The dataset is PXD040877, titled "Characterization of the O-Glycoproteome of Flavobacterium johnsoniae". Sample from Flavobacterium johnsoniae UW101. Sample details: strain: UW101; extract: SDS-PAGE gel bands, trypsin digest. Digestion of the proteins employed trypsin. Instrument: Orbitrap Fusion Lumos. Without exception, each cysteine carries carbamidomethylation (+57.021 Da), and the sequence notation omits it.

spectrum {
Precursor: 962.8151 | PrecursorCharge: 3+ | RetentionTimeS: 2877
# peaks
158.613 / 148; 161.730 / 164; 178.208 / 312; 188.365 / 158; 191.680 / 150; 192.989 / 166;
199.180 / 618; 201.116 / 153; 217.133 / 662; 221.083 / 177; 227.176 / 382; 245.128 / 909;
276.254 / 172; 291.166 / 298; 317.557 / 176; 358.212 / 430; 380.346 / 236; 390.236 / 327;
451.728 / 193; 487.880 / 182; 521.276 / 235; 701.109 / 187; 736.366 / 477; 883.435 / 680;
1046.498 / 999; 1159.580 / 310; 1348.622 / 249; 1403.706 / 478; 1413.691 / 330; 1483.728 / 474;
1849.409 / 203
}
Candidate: IILGYAHSWENAGAPFLYFSQMVGSK (90%)
Chemical formula: C136H196N32O36S; Precursor error: +0.8 ppm; Matched intensity: 68%; Residues the ladder does not order: L3-A14, P15-F16, S20-Q21, G24-K26
Fragment ions: a2 (199.180); int PF-CO (217.133); b2 (227.176); int PF (245.128); y3 (291.166); int PFL (358.212); y4 (390.236); y5 (521.276); y7 (736.366); y8 (883.435); y9 (1046.498); y10 (1159.580); y12 (1403.706); b14 (1483.728)